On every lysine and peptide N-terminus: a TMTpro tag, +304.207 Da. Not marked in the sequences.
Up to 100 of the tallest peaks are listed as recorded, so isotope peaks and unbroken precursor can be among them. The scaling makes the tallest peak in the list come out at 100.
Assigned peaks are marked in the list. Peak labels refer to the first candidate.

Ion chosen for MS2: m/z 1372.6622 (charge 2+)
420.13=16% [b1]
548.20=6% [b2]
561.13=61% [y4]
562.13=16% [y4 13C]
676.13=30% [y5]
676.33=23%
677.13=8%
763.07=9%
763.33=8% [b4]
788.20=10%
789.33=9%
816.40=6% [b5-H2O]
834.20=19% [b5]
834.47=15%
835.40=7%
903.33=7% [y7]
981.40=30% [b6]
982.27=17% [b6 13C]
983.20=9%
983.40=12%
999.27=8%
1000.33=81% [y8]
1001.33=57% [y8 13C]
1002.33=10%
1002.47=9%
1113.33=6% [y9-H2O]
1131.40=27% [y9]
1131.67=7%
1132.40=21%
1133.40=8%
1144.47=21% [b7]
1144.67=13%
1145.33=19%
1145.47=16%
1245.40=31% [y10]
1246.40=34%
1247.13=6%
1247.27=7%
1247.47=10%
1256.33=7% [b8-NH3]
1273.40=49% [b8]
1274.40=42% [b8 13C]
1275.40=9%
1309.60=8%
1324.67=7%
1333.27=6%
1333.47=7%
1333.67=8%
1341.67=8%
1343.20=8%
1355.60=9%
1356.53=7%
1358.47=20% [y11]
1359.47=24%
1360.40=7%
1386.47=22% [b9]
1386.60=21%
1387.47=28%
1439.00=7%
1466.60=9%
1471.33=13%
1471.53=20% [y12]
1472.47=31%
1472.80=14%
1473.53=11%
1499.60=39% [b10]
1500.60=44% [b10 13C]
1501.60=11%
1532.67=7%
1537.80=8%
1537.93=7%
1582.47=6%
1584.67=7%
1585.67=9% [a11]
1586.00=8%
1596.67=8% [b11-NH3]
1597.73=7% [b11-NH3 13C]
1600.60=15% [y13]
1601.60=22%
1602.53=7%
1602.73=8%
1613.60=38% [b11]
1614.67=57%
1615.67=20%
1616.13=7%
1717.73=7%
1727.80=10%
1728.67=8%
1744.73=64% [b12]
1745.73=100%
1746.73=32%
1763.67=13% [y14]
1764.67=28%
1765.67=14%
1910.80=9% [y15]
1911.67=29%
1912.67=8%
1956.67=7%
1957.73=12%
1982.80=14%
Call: DQQSAFYEILNMPNLN(deam)EEQR, possible or DQQSAFYEILNMPNLNEEQ(deam)R, unlikely or DQQSAFYEILNMPN(deam)LNEEQR, unlikely
The site of the modification is ambiguous.
Protein's organism: Staphylococcus aureus

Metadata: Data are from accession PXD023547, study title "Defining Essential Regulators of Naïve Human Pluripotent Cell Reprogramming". Species of origin: Homo sapiens. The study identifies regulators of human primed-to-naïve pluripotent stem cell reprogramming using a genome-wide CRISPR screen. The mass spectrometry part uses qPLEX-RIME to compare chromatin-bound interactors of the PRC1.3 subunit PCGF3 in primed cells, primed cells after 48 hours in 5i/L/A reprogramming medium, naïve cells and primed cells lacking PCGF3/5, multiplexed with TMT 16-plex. Experimental condition: material: pluripotent stem cell chromatin; extract: anti-PCGF3+5 chromatin immunoprecipitation (RIME). Peptides were generated by digestion with trypsin. Mass spectrometer Orbitrap Fusion Lumos, fragmentation CID. MS2 resolution: low (0.5 m/z tolerance).